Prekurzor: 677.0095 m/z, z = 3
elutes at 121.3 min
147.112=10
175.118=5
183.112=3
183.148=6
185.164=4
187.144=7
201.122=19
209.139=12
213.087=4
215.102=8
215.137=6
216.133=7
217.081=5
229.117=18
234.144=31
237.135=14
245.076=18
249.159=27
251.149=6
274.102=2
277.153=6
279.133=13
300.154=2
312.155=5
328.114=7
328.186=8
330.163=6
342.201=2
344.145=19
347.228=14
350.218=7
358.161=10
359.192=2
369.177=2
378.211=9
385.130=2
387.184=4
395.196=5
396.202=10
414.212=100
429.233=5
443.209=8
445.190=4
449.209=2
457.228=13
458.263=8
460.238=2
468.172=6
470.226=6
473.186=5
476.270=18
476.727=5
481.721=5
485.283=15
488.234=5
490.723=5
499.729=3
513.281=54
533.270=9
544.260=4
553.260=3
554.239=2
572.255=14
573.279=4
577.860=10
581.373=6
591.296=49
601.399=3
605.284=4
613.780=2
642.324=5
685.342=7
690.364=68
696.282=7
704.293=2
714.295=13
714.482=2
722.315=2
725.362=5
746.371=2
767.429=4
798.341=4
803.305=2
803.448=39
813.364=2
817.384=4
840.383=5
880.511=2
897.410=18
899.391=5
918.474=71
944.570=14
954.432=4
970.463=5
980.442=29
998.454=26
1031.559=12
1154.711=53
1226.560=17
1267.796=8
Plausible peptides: {"YLHVPDDGTLDLVDEISK": "99%"}
Modifications: none | Theoretical neutral mass: 2028.0052 Da | Precursor mass error: +0.7 ppm | Intensity explained: 75% | Bond coverage: 15 of 17 | Source protein: Uncharacterized protein (MEDL_24036, A0A8S3RNQ2) | Protein positions: 266-283 | Precursor neutral mass: 2028.007 Da
Labelled peaks: 147.112 y1+, 183.112 int. IS-H2O, 187.144 int. TL-CO, 201.122 int. IS, 209.139 int. HV-CO, 213.087 int. PD, 215.102 int. VD, 215.137 int. TL, 216.133 y2-H2O+, 217.081 int. DE-CO, 229.117 int. LD, 234.144 y2+, 237.135 int. HV, 245.076 int. DE, 249.159 a2+, 251.149 int. LH, 274.102 int. DGT, 277.153 b2+, 312.155 int. VPD, 328.114 int. PDD, 328.186 int. DLV, 330.163 int. TLD, 342.201 int. LDL, 344.145 int. VDE, 347.228 y3+, 350.218 int. LHV, 358.161 int. DEI, 387.184 int. DGTL, 396.202 b3-H2O+, 414.212 b3+, 443.209 int. DLVD, 445.190 int. DEIS, 449.209 b8++, 457.228 int. LVDE, 458.263 y4-H2O+, 476.270 y4+, 485.283 a4+, 490.723 b9-H2O++, 499.729 b9++, 513.281 b4+, 591.296 y5+, 613.780 b11++, 690.364 y6+, 725.362 b6+, 803.448 y7+, 840.383 b7+, 897.410 b8+, 918.474 y8+, 970.463 a9+, 980.442 b9-H2O+, 998.454 b9+, 1031.559 y9+, 1226.560 b11+

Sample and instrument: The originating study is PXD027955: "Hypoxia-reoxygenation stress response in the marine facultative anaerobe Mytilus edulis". Taxonomy: Mytilus edulis. Experimental condition: material: digestive gland mitochondria; extract: phosphoprotein enrichment; treatment: hypoxia-reoxygenation (10 min anoxia, 15 min reoxygenation). The protease used was trypsin. Tandem mass spectra were obtained on Q Exactive.